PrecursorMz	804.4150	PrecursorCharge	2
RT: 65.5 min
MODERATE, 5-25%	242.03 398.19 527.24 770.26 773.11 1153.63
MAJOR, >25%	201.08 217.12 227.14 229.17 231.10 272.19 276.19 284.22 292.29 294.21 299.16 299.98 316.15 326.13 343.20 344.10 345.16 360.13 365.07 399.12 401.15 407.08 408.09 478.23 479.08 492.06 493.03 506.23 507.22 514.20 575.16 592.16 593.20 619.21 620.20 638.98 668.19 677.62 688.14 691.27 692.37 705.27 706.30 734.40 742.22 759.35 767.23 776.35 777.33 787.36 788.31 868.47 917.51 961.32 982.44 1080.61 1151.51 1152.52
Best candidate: DDIIGLITQFTDEK
ID confidence: highly likely
Other candidates: n/a
Mods: none
Elemental formula: C71H114N16O26
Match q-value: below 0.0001
Protein: AB hydrolase superfamily protein YfhM (yfhM, O31581)
Residues the ladder does not order: T8-D12, E13-K14
Peak identities:
231.10	b2
276.19	y2
316.15	a3
326.13	b3-H2O
344.10	b3
514.20	b5
868.47	y7
1151.51	y10

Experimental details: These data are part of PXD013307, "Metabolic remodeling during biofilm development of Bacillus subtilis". The sample was sourced from Bacillus subtilis subsp. subtilis NCIB 3610 = ATCC 6051 = DSM 10. Sample details: strain: NCIB 3610; material: pellicle biofilm cells; time: 28 h. The sample was digested using trypsin. Fragmentation used: HCD. Fragment m/z values are accurate only to about 0.5.